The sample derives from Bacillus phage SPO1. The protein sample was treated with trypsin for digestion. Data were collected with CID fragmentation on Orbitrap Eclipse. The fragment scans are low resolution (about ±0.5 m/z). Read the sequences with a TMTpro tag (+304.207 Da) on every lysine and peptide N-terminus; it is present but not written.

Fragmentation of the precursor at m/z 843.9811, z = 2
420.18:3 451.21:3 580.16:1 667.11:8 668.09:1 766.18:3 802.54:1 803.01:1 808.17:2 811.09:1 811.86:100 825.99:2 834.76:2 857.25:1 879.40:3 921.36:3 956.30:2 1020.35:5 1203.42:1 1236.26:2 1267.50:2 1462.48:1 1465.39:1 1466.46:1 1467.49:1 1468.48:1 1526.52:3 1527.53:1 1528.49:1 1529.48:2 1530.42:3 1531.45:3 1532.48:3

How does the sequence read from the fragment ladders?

Neutral mass 1685.948 Da (precursor m/z 843.9811, 2+).

In the y series, reading runs from the C-terminus and begins at water plus a proton (19.018):
y1 451.21: +432.19 = K(+304.21)
y2 580.16: +128.95 = E
y3 667.11: +86.95 = S
y4 766.18: +99.07 = V
y5 879.40: +113.22 = L/I
y? 1267.50: +388.10 = a gap, not read here
Remaining mass between the last y ion and MH+: 419.45 = D with the terminal +304.21

b series, read from the N-terminus, starting from a proton (1.007):
b1 420.18: +419.17 = D with the terminal +304.21
b? 808.17: +387.99 = a gap, not read here
b? 921.36: +113.19 = L/I
b? 1020.35: +98.99 = V
Whole peptide (MH+, less water) minus the last b ion: 648.59 = a gap, not read here

So far the sequence reads D<gap 387.99>LVSEK, with masses in place of the unread parts. I and L are not distinguished.

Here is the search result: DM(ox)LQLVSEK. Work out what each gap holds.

387.99: M(ox)LQ, 388.178 by calculation
Whole peptide: calculated 1685.952 Da, measured 1685.948.

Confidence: secure, 99%
Fragment assignments:
* 451.21 = y1
* 580.16 = y2
* 667.11 = y3
* 766.18 = y4
* 879.40 = y5
* 1267.50 = y8
* 420.18 = b1
* 808.17 = b4
* 921.36 = b5
* 1020.35 = b6
* 668.09 = y3 M+1